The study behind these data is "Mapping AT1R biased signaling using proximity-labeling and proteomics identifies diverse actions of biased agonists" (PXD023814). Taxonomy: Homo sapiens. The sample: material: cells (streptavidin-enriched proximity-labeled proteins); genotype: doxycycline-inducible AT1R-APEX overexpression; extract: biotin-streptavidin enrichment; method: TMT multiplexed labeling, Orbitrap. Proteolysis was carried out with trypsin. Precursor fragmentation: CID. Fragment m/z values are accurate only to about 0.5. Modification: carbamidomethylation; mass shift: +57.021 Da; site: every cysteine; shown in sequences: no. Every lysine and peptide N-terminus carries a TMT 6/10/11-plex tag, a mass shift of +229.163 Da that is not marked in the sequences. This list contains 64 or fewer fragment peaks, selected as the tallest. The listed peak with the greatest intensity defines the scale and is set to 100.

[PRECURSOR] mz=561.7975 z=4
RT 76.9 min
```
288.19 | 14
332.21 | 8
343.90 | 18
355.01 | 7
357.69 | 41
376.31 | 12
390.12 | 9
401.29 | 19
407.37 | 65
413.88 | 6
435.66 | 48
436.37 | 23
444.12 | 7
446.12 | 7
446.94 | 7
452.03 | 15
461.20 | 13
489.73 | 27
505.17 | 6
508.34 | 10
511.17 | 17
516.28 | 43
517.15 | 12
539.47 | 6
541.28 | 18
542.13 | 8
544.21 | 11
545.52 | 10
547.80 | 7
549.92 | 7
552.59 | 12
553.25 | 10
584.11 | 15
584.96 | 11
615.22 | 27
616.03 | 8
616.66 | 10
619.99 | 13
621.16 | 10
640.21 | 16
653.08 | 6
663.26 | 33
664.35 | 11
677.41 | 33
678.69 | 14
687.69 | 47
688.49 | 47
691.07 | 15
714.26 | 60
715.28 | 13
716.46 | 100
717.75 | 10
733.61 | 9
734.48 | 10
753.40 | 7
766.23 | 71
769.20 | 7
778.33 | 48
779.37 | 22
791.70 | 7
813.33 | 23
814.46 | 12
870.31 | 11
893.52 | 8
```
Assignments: 288.19 y2, 401.29 y3, 516.28 y4, 663.26 y5, 332.21 y5 2+, 778.33 y6, 446.12 y7 2+, 539.47 y9 2+, 687.69 y12 2+, 716.46 y13 2+, 766.23 y14 2+, 390.12 b1, 461.20 b2, 615.22 b4, 714.26 b5, 813.33 b6, 870.31 b7, 619.99 b11 2+, 677.41 b12 2+, 517.15 y4 iso1, 616.03 b4 iso1, 664.35 y5 iso1, 715.28 b5 iso1, 779.37 y6 iso1, 814.46 b6 iso1
Interpretation: CAPGVVGPAEADIDFDIIR
Estimated confidence: secure, 99%
Modifications: only the fixed ones; Chemical formula: C96[13C]4H159N24[15N]O31S; Monoisotopic mass: 2243.1459 Da; Precursor mass error: +6.7 ppm; Intensity explained: 53%; Cleavages seen: 14 of 18; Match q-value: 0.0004; Stretches of unproven order: P3-G4, P8-E10, I18-R19